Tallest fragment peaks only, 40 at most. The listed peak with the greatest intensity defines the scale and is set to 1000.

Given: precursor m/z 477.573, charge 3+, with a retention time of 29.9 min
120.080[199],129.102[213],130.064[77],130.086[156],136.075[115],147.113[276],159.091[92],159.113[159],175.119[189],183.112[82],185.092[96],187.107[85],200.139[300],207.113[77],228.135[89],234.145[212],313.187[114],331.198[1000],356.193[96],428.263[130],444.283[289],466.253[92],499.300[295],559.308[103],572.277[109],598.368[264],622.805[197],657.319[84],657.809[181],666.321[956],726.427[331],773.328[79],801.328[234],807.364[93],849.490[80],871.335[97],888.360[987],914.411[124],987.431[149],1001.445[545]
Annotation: y1-18 (129.102), y1-17 (130.086), y1 (147.113), immonium W (159.091), a2 (159.113), int(PS) (185.092), b2 (187.107), y2 (234.145), y3-18 (313.187), y3 (331.198), y4 (444.283), y5 (559.308), b5 (572.277), y10^2 (622.805), y11-18^2 (657.319), y11-17^2 (657.809), y11^2 (666.321), b8 (987.431)
Peptide: VSNRDWNDLPSK 0.99
Calculated mass: 1429.6950 Da
Intensity explained: 49%
Protein match: Alpha-1,4 glucan phosphorylase (TGME49_310670, S8EYF4)
Position in protein: 363-374
Taxon: Toxoplasma gondii
Measured neutral mass: 1429.697 Da
Order not fixed by the main ion series: N3-D5, W6-N7
Looks chimeric with: NLQVAGPVR, charge 2, m/z 477.28; its peaks: y1 (175.119), b2 (228.135), b3 (356.193), y4 (428.263), y5 (499.300), y6 (598.368), y7 (726.427)

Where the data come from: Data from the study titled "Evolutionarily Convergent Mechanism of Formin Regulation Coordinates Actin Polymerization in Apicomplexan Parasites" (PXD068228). Organism of origin: Toxoplasma gondii ME49. Peptides were produced with trypsin as the protease. Data were collected on Orbitrap Eclipse.